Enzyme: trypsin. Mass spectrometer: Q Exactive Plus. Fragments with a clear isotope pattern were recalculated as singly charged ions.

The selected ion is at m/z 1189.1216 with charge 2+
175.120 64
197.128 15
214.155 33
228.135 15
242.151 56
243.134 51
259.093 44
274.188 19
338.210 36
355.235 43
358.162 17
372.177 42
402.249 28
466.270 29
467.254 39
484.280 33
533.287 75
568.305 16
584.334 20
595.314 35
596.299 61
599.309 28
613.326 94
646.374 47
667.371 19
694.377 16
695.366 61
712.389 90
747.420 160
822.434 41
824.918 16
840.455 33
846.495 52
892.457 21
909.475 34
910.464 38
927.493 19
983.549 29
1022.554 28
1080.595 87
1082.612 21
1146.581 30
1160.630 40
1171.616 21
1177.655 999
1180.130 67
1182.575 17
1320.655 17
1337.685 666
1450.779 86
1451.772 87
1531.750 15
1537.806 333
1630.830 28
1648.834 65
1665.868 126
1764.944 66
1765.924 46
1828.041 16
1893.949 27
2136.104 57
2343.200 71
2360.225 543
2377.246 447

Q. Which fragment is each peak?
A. 175.120 y1 | 274.188 y2 | 402.249 y3 | 533.287 y4 | 646.374 y5 | 747.420 y6 | 846.495 y7 | 983.549 y8 | 1080.595 y9 | 1177.655 y10 | 1337.685 y11 | 1450.779 y12 | 1537.806 y13 | 1665.868 y14 | 1764.944 y15 | 1893.949 y16 | 2136.104 y18 | 242.151 b2 | 355.235 b3 | 484.280 b4 | 613.326 b5 | 712.389 b6 | 840.455 b7 | 927.493 b8 | 1531.750 b13 | 1630.830 b14 | 1160.630 y10-NH3 | 1320.655 y11-NH3 | 1648.834 y14-NH3 | 824.918 y14-NH3++ | 338.210 b3-NH3 | 466.270 b4-H2O | 467.254 b4-NH3 | 595.314 b5-H2O | 596.299 b5-NH3 | 694.377 b6-H2O | 695.366 b6-NH3 | 822.434 b7-H2O | 909.475 b8-H2O | 910.464 b8-NH3 | 1022.554 b9-H2O | 1182.575 b10-H2O | 214.155 a2 | 1180.130 precursor-H2O++ | 2377.246 precursor | 228.135 internal VQ | 243.134 internal LE | 259.093 internal EE | 358.162 internal EEV | 372.177 internal LEE | 1451.772 y12 isotope

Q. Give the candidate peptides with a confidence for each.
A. QLLEEVQSIC[Carbamidomethyl]PPHVTIMQVR (confidence 99%)

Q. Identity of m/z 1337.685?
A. What appears at m/z 1337.685 is y11, namely the last 11 residues (CPPHVTIMQVR), charge 1+.

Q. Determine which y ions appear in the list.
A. y1, y2, y3, y4, y5, y6, y7, y8, y9, y10, y11, y12, y13, y14, y15, y16 and y18.